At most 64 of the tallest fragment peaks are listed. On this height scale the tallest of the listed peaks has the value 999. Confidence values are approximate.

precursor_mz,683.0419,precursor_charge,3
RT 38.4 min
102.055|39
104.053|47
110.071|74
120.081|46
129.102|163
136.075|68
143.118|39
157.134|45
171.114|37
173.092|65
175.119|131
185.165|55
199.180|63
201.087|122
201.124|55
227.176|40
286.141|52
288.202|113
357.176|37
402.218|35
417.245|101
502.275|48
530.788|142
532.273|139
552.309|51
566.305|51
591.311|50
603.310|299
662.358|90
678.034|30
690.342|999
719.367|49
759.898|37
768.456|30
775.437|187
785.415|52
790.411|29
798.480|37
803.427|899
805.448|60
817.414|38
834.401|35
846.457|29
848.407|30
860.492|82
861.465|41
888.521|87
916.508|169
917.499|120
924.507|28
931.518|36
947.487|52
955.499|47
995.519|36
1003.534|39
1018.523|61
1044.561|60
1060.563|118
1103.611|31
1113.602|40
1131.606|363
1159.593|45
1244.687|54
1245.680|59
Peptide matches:
- AEYKVAILDGAILSADEIR 99%
Modified residues: none
Theoretical neutral mass: 2046.0997 Da
Precursor error: +2.0 ppm
Backbone bonds with an ion: 15 of 18
Species: Akkermansia muciniphila
Measured neutral mass: 2046.104 Da
Residues the ladder does not order: A1-E2, Y3-V5
Interpreted peaks: E immonium (102.055); Y immonium (136.075); int VA-CO (143.118); int VA (171.114); a2 (173.092); y1 (175.119); int IL-CO (199.180); b2 (201.087); int LS (201.124); int IL (227.176); int LDG (286.141); y2 (288.202); int LDGA (357.176); y7++ (402.218); y3 (417.245); b9++ (502.275); b10++ (530.788); y4 (532.273); b11++ (566.305); b5 (591.311); y5 (603.310); b6 (662.358); y6 (690.342); b7 (775.437); y7-H2O (785.415); y7 (803.427); b8 (888.521); y8 (916.508); b9 (1003.534); y10 (1044.561); b10 (1060.563); a11 (1103.611); b11-H2O (1113.602); b11 (1131.606); y11 (1159.593); b12 (1244.687); b12 iso1 (1245.680)

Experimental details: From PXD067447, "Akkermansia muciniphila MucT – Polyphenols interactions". Derived from Akkermansia muciniphila ATCC BAA-835. enzyme=trypsin. Instrument = Orbitrap Exploris 480; fragmentation = HCD.